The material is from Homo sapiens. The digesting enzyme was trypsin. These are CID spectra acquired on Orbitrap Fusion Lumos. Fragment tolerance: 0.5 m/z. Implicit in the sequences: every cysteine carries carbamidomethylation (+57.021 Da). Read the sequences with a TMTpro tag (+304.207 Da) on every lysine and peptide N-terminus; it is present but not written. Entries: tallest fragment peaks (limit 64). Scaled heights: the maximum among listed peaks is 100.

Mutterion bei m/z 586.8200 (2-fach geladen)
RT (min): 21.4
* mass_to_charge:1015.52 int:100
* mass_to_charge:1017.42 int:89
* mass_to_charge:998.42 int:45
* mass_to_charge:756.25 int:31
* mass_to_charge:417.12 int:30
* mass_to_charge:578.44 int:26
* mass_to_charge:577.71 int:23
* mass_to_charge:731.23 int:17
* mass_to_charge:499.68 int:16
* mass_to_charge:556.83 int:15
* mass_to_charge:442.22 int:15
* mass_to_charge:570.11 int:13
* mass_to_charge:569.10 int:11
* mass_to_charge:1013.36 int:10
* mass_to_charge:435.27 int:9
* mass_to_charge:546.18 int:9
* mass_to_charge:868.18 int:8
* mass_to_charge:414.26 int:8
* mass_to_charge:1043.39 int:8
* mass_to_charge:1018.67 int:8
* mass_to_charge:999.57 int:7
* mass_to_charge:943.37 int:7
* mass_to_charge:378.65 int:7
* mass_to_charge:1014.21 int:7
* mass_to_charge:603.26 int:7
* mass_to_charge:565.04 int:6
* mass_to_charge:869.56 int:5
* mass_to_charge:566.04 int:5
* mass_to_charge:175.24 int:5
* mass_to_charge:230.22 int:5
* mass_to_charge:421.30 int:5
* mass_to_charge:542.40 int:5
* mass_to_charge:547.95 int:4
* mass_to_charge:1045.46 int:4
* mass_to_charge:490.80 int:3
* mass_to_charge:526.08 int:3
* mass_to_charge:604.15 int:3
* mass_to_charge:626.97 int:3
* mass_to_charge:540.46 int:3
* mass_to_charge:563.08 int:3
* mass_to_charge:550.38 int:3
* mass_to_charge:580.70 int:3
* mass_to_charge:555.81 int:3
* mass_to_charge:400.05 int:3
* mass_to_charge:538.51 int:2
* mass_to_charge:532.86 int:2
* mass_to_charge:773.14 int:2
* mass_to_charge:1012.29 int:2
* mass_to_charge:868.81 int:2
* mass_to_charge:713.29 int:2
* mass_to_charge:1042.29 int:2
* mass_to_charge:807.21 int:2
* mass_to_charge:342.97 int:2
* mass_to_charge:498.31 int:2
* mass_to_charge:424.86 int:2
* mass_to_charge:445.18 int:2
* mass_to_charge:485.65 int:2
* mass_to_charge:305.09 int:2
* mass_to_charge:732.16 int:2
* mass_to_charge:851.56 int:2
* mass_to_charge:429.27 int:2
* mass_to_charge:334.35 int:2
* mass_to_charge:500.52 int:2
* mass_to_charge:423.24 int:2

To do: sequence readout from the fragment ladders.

The precursor m/z of 586.8200 at charge 2+ translates to a neutral mass of 1171.625 Da.

y series, read from the C-terminus, beginning at water plus a proton (19.018):
y ion 417.12: +398.10 = a stretch of undetermined residues
y ion 546.18: +129.06 = E
y ion 603.26: +57.08 = G
y ion 731.23: +127.97 = Q
From the final y ion to the whole peptide (MH+): 441.40 = H with the terminal +304.21

b series, N-terminal end first, starting from the mass of a proton (1.007):
b1 442.22: +441.21 = H with the terminal +304.21
b2 570.11: +127.89 = Q
b ion 756.25: +186.14 = perhaps W, or A + D, or E + G, or S + V (order unknown)
b ion 998.42: +242.17 = perhaps E + L/I, or N + Q (order unknown)
How far from the last b ion to MH+ minus water? 156.20 = R

Together the steps give HQGE<242.17>R, with each open stretch written as its mass.

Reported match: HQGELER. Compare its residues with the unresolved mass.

The gap of 242.17 is LE, calculated 242.127.
Whole peptide: calculated 1171.627 Da, measured 1171.625.

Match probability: 0.98
Peak labels:
  417.12 y3
  546.18 y4
  603.26 y5
  731.23 y6
  442.22 b1
  570.11 b2
  756.25 b4
  435.27 b5++
  998.42 b6
  499.68 b6++
  400.05 y3-NH3
  713.29 y6-H2O
  414.26 a1
  577.71 parent-H2O++
  604.15 y5 isotope
  732.16 y6 isotope
  999.57 b6 isotope